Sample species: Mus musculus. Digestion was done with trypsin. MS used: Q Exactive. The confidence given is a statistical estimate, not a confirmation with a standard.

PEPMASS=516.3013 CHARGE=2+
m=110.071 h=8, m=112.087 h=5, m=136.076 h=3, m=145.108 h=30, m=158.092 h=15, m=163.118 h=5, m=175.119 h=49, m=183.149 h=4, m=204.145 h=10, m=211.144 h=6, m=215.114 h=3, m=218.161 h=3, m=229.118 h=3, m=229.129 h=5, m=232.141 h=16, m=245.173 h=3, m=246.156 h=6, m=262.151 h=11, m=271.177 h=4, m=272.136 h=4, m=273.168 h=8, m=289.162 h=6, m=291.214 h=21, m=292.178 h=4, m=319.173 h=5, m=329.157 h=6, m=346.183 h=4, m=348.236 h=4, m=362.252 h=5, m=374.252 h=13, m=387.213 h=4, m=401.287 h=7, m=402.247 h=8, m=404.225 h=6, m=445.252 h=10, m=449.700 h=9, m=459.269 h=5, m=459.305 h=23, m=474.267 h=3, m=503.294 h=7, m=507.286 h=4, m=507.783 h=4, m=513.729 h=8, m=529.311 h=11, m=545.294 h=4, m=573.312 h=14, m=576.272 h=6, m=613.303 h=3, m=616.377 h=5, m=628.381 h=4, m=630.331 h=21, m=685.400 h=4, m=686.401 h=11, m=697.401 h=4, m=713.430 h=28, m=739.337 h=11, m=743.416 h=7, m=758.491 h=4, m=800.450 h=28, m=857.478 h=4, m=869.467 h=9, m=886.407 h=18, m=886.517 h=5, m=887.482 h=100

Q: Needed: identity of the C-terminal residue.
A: That is arginine (R).

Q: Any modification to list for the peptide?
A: Yes. To be listed: an iTRAQ 4-plex tag on the N-terminus.

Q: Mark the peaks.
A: 175.119 y1 +R, 246.156 y2 +A, 404.225 y4 +SA, 503.294 y5 +V, 616.377 y6 +L, 713.430 y7 +P, 232.141 b1 +(itraq4)-S, 319.173 b2 +S, 529.311 b4 +PL, 628.381 b5 +V, 857.478 b8 +SAA, 158.092 y1-NH3, 229.129 y2-NH3, 697.401 b6-H2O, 204.145 a1, 507.783 p-NH3(2+), 112.087 immonium R-NH3, 145.108 cleaved tag

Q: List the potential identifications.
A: (itraq4)-SSPLVSAAR
How sure: confident

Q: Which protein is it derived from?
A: von Willebrand factor A domain-containing protein 8 (Vwa8, Q8CC88), residues 497 to 505.

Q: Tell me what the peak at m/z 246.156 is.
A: That's y2 at m/z 246.156, in other words the last 2 residues (AR), charge 1+.

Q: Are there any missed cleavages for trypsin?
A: No site was missed.